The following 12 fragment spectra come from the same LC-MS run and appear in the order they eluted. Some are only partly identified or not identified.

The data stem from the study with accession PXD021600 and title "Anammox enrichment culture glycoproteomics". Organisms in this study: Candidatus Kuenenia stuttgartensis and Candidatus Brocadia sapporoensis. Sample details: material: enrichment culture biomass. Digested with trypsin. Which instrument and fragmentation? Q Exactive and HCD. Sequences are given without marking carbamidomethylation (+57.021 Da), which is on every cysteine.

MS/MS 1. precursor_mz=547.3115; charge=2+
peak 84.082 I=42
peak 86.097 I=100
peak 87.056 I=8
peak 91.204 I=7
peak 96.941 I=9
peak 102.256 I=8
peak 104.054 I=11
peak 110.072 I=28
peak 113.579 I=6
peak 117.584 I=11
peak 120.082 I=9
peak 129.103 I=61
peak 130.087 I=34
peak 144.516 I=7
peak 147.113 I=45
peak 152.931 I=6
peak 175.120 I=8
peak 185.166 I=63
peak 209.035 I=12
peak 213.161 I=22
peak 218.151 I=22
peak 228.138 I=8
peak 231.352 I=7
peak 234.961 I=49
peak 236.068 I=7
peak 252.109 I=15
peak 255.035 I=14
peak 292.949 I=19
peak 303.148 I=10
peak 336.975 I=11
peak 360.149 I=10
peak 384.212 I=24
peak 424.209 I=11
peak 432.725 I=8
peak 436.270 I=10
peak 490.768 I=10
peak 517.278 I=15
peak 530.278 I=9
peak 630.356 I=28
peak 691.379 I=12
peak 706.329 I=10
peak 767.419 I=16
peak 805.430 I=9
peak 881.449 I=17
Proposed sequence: IVNHLNNAAK
Estimated confidence: 0.99
Other contenders: nothing close
Chemical formula: C47H80N16O14
Mass error: +4.1 ppm
Share of listed intensity explained: 68%
Cleavages seen: 9 of 9
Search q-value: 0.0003
Order not shown by the fragments: none
Interpreted peaks:
86.097 → immonium L/I
185.166 → a2
129.103 → y1-18
147.113 → y1
84.082 → immonium K-17
130.087 → y1-17
110.072 → immonium H
630.356 → y6
384.212 → y7^2+
213.161 → b2
218.151 → y2
881.449 → y8
767.419 → y7
517.278 → y5
252.109 → int. NH
691.379 → b6
490.768 → y9^2+
805.430 → b7
432.725 → y8-17^2+
87.056 → immonium N

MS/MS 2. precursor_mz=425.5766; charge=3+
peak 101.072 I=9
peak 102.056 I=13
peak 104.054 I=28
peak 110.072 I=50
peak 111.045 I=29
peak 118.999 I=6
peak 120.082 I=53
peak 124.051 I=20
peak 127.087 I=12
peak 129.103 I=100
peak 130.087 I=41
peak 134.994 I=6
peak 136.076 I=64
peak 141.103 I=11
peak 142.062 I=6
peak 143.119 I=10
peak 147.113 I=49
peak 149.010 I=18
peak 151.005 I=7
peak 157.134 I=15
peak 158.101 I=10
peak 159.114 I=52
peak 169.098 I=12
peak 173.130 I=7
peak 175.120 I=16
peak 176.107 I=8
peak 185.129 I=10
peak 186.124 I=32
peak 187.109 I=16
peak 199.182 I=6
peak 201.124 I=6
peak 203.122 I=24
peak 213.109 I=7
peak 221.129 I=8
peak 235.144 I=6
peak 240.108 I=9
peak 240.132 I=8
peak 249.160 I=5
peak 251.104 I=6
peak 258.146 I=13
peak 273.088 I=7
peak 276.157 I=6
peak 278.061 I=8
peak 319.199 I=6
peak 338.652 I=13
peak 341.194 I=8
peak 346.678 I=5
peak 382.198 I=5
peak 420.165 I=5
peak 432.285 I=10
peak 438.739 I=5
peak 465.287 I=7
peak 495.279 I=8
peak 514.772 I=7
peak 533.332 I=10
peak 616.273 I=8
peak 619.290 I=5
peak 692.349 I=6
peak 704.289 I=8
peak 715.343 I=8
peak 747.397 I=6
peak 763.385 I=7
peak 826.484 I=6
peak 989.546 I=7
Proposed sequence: VSVYDTHVVKK
Estimated confidence: 0.90
Other contenders: nothing close
Chemical formula: C58H95N15O17
Mass error: +3.9 ppm
Share of listed intensity explained: 41%
Cleavages seen: 4 of 10
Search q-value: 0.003
Order not shown by the fragments: V1-S2, D5-K10
Interpreted peaks:
129.103 → y1-18
136.076 → immonium Y
159.114 → a2
110.072 → immonium H
147.113 → y1
130.087 → y1-17
187.109 → b2
169.098 → b2-18
495.279 → y8^2+
989.546 → y8
826.484 → y7

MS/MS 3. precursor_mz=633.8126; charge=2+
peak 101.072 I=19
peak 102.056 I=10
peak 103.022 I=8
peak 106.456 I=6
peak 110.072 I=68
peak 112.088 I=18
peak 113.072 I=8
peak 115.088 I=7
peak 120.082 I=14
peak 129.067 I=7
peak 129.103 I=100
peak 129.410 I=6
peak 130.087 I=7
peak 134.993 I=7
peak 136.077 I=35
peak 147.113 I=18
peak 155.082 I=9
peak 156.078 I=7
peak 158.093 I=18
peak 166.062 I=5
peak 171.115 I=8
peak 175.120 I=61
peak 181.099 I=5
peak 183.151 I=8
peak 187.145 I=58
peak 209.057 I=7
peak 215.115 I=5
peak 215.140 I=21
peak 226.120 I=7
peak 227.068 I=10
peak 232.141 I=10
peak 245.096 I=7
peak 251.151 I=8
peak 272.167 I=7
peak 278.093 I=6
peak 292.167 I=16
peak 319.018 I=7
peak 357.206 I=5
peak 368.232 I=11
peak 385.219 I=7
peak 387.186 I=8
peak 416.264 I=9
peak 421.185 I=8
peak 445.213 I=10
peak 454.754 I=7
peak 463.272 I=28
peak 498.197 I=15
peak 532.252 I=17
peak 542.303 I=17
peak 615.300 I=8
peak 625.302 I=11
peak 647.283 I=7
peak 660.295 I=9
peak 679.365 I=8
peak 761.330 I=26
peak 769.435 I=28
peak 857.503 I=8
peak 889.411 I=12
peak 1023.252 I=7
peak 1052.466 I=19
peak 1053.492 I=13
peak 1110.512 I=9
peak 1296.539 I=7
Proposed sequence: TLYKNDMPER
Estimated confidence: 0.99
Other contenders: nothing close
Chemical formula: C54H87N15O18S
Mass error: +2.5 ppm
Share of listed intensity explained: 34%
Cleavages seen: 6 of 9
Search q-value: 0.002
Order not shown by the fragments: T1-L2, M7-E9
Interpreted peaks:
175.120 → y1
187.145 → a2
136.077 → immonium Y
761.330 → y6
215.140 → b2
1052.466 → y8
158.093 → y1-17
112.088 → immonium R-17
532.252 → y4
889.411 → y7
625.302 → precursor-17^2+
102.056 → immonium E
445.213 → y7^2+
647.283 → y5

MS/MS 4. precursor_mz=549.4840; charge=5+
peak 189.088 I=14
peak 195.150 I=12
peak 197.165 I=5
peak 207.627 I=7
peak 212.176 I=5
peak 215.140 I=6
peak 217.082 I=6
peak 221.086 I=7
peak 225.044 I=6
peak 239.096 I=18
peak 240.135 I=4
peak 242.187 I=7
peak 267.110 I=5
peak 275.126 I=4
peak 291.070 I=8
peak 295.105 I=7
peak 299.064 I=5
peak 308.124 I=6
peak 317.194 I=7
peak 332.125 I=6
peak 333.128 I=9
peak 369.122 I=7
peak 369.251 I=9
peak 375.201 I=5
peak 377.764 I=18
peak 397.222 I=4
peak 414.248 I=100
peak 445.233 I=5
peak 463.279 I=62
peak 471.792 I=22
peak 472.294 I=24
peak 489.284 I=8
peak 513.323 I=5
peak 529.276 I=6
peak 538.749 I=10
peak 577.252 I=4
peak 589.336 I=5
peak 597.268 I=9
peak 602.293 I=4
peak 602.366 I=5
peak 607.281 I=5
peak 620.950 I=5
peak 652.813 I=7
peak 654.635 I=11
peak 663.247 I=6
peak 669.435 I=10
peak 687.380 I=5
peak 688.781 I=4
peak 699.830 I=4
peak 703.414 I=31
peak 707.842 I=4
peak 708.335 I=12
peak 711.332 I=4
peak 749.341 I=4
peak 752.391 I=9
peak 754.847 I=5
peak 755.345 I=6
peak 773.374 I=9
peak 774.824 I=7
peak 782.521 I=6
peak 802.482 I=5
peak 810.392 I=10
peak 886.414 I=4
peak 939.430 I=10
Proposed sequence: KLKELGITAGSHSAHHHESGHDPAAR
Estimated confidence: 0.99
Other contenders: nothing close
Chemical formula: C116H183N41O37
Mass error: +5.0 ppm
Share of listed intensity explained: 35%
Cleavages seen: 14 of 25
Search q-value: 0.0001
Order not shown by the fragments: K1-L2, K3-G6, G10-H12, A14-H15, S19-H21, A24-R26
Interpreted peaks:
414.248 → y4
654.635 → y19^3+
810.392 → y8
939.430 → y9
538.749 → y10^2+
669.435 → b6
597.268 → y17^3+
207.627 → y4^2+
242.187 → b2
317.194 → y3
529.276 → y5
755.345 → y14^2+ 13C
782.521 → b7
607.281 → y11^2+
754.847 → y14^2+
620.950 → y18^3+
711.332 → y13^2+
397.222 → y4-17
240.135 → int. PAA

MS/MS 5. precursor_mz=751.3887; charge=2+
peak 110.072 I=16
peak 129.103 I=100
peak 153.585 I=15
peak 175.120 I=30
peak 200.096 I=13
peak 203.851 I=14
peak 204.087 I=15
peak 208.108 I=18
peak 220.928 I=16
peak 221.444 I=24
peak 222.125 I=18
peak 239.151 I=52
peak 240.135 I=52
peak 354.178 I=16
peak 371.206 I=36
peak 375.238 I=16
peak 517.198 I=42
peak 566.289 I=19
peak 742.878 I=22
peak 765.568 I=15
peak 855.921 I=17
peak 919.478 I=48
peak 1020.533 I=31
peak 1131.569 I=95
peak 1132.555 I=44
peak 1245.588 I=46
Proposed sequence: QKNPDSSQIESLR
Estimated confidence: 0.90
Other contenders: nothing close
Chemical formula: C61H104N20O24
Mass error: +6.4 ppm
Share of listed intensity explained: 41%
Cleavages seen: 3 of 12
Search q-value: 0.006
Taxon: Kuenenia stuttgartiensis
Order not shown by the fragments: Q1-N3, P4-E10, S11-L12
Interpreted peaks:
1131.569 → y10
239.151 → b2-18
240.135 → b2-17
371.206 → b3
175.120 → y1
742.878 → precursor-17^2+
566.289 → y10^2+
375.238 → y3
354.178 → b3-17

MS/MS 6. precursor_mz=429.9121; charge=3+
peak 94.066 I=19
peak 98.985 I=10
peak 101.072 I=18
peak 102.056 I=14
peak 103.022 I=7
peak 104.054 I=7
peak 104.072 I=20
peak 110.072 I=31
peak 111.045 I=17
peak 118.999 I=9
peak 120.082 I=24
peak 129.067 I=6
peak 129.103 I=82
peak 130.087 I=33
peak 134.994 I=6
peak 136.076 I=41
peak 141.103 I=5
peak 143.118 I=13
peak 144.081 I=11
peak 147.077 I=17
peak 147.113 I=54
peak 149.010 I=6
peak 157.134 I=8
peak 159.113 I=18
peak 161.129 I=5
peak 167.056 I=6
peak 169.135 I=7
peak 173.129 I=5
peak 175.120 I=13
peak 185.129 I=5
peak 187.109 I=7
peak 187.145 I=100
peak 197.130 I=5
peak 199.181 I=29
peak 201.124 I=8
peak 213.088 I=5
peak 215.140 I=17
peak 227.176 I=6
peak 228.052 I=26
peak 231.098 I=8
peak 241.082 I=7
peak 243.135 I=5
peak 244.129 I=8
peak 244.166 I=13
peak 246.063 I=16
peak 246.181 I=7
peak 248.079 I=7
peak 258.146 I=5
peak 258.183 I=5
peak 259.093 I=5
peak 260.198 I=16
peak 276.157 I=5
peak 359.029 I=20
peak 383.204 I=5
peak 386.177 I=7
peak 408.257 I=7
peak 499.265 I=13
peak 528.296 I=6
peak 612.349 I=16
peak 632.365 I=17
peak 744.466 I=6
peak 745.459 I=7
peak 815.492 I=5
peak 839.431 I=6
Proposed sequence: TLEEAGAKVEIK
Estimated confidence: 0.90
Other contenders: nothing close
Chemical formula: C56H98N14O20
Mass error: +4.9 ppm
Share of listed intensity explained: 36%
Cleavages seen: 5 of 11
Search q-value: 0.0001
Taxon: Kuenenia stuttgartiensis
Order not shown by the fragments: T1-L2, G6-E10
Interpreted peaks:
187.145 → a2
129.103 → y1-18
147.113 → y1
130.087 → y1-17
215.140 → b2
260.198 → y2
102.056 → immonium E
408.257 → y8^2+
528.296 → y10-18^2+
744.466 → y7
197.130 → b2-18

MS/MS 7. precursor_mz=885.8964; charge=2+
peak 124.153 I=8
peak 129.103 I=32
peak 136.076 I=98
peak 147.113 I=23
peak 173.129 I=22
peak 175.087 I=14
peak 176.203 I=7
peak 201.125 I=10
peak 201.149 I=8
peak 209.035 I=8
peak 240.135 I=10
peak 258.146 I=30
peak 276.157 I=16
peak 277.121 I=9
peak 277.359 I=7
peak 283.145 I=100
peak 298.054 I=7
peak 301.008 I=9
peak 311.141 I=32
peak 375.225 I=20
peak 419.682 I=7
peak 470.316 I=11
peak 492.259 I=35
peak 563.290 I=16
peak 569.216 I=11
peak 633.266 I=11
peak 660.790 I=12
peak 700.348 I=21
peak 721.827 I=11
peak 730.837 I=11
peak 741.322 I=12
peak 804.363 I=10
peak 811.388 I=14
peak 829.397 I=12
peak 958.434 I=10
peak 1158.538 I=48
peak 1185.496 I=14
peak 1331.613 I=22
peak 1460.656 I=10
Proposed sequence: YFEGDW[Oxidation]KEHGMVEK
Estimated confidence: 0.99
Other contenders: nothing close
Chemical formula: C80H111N19O25S
Mass error: +3.6 ppm
Share of listed intensity explained: 65%
Cleavages seen: 10 of 13
Taxon: Kuenenia stuttgartiensis
Order not shown by the fragments: G4-K7
Interpreted peaks:
283.145 → a2
136.076 → immonium Y
311.141 → b2
129.103 → y1-18
258.146 → y2-18
147.113 → y1
1331.613 → y11
700.348 → y6
375.225 → y3
276.157 → y2
563.290 → y5
811.388 → y7-18
829.397 → y7
721.827 → y12-18^2+
730.837 → y12^2+
633.266 → b10^2+
1460.656 → y12
804.363 → y13^2+
277.121 → int. FE

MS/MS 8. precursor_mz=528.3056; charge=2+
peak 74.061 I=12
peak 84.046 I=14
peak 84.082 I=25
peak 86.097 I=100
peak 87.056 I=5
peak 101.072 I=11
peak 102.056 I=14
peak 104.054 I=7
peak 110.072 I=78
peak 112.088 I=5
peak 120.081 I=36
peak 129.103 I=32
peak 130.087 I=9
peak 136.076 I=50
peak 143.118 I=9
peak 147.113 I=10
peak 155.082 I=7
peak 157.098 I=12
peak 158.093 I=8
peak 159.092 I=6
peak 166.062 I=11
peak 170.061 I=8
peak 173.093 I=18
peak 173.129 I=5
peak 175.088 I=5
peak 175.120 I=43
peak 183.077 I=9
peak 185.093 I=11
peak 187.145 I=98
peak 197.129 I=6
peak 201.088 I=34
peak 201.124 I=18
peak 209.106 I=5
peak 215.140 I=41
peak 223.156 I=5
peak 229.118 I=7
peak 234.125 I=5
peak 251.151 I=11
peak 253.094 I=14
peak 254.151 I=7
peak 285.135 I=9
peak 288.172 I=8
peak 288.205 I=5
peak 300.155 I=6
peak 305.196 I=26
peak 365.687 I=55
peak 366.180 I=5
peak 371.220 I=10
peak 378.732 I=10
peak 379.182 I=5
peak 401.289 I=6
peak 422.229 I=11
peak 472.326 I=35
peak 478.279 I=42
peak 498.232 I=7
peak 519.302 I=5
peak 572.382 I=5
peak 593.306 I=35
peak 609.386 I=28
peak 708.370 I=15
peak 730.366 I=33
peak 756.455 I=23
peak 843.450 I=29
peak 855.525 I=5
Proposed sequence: EAVFHALLR
Estimated confidence: 0.99
Other contenders: nothing close
Chemical formula: C49H78N14O12
Mass error: +4.1 ppm
Share of listed intensity explained: 41%
Cleavages seen: 7 of 8
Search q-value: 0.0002
Taxon: Kuenenia stuttgartiensis
Order not shown by the fragments: E1-A2
Interpreted peaks:
86.097 → immonium L/I
110.072 → immonium H
175.120 → y1
120.081 → immonium F
472.326 → y4
201.088 → b2
609.386 → y5
305.196 → y5^2+
756.455 → y6
173.093 → a2
84.046 → immonium E-18
102.056 → a1
378.732 → y6^2+
183.077 → b2-18
158.093 → y1-17
300.155 → b3
401.289 → y3
855.525 → y7
112.088 → immonium R-17
519.302 → precursor-18^2+
288.205 → y2

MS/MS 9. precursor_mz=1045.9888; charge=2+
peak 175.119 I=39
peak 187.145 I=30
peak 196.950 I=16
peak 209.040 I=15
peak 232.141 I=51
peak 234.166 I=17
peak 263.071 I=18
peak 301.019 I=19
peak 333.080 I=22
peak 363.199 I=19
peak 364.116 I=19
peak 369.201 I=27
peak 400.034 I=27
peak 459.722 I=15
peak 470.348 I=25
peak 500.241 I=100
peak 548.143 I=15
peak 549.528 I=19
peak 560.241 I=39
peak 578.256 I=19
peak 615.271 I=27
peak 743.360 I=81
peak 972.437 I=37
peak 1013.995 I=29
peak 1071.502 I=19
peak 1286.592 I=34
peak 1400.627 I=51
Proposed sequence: TLM[Oxidation]DTINNTVNDKDMHGR
Estimated confidence: 0.99
Other contenders: nothing close
Chemical formula: C83H139N27O32S2
Mass error: +5.2 ppm
Share of listed intensity explained: 71%
Cleavages seen: 11 of 17
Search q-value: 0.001
Order not shown by the fragments: T1-T5, N8-T9, N11-D12
Interpreted peaks:
500.241 → y4
743.360 → y6
232.141 → y2
1400.627 → y12
560.241 → b5-18
175.119 → y1
972.437 → y8
1286.592 → y11
187.145 → a2
615.271 → y5
369.201 → y3
364.116 → int. M[Oxidation]DT
1071.502 → y9
578.256 → b5
263.071 → int. M[Oxidation]D

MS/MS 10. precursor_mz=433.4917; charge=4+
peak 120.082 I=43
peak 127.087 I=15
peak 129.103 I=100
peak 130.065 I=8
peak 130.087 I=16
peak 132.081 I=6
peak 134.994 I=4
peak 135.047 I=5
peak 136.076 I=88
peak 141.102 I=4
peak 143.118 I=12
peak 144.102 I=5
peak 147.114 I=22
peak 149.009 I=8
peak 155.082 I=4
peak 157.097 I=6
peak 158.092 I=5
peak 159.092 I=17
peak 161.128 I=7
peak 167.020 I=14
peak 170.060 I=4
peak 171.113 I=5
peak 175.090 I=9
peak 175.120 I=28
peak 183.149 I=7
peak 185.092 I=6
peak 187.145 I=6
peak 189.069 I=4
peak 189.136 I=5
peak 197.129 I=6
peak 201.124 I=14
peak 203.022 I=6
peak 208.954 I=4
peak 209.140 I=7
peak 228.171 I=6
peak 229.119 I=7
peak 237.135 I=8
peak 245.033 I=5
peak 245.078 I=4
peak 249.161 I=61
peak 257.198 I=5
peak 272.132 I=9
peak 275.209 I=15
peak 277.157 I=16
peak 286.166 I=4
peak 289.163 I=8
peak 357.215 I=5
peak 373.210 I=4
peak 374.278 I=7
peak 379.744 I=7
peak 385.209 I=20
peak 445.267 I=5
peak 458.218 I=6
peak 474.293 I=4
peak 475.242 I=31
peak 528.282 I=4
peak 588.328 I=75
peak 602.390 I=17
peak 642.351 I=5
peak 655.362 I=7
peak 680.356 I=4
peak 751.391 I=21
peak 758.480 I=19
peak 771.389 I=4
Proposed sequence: LKLDGDEAMGVDIVKK
Estimated confidence: 0.90
Other contenders: nothing close
Chemical formula: C75H131N19O25S
Mass error: +5.3 ppm
Share of listed intensity explained: 25%
Cleavages seen: 8 of 15
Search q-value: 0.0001
Order not shown by the fragments: L1-D6, G10-V11, D12-I13
Interpreted peaks:
129.103 → y1-18
147.114 → y1
758.480 → y7
602.390 → y5
130.087 → y1-17
275.209 → y2
379.744 → y7^2+
374.278 → y3
642.351 → b6
257.198 → y2-18
445.267 → y8^2+
771.389 → b7

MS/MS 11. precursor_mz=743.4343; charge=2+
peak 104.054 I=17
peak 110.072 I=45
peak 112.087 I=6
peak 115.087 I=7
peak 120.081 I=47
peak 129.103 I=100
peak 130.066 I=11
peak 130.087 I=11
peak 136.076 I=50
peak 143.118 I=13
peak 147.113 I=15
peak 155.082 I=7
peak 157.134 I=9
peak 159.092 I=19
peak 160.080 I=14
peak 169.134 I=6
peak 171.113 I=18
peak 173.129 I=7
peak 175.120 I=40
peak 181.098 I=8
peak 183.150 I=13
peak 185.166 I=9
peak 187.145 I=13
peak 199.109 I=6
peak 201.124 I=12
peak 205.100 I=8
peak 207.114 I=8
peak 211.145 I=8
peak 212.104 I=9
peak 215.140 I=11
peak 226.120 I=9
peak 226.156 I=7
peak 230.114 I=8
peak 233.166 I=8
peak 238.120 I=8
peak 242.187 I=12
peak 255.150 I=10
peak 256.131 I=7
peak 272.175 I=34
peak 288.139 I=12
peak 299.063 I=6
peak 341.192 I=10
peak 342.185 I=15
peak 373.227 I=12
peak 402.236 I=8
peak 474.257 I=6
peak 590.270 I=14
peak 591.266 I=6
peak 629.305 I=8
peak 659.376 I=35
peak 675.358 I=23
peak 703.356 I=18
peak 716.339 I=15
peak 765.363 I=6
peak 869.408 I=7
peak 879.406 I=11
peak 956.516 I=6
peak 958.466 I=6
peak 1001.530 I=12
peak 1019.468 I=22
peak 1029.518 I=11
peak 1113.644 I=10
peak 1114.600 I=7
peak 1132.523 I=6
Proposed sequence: LKMPIMIPGLGSTK
Estimated confidence: 0.90
Other contenders: nothing close
Chemical formula: C67H120N16O17S2
Mass error: +5.5 ppm
Share of listed intensity explained: 23%
Cleavages seen: 4 of 13
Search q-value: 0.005
Taxon: Kuenenia stuttgartiensis
Order not shown by the fragments: L1-K2, P4-I7, P8-T13
Interpreted peaks:
129.103 → y1-18
659.376 → y7
104.054 → immonium M
147.113 → y1
242.187 → b2
373.227 → b3
130.087 → y1-17
1113.644 → y11

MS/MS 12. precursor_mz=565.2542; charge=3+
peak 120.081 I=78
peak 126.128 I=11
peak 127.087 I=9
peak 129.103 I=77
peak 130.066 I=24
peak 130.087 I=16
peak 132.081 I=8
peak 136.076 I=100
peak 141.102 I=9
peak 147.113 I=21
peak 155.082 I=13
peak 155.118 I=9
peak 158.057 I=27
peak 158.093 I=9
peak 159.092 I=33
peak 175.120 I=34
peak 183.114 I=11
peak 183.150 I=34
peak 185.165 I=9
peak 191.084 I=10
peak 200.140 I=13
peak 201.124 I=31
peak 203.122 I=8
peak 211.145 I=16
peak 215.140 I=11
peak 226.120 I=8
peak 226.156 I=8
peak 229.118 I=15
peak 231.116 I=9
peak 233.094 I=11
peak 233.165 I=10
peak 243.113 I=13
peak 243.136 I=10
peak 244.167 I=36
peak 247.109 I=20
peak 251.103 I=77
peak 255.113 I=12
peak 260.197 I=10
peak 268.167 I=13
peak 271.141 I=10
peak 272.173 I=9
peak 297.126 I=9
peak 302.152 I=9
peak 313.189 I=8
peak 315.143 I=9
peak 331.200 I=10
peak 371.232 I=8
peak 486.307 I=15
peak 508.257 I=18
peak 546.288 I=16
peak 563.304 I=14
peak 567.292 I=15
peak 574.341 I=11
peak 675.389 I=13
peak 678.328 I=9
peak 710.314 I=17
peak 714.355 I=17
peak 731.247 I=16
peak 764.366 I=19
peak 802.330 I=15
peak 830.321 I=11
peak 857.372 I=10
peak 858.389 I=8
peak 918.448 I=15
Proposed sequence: no reliable match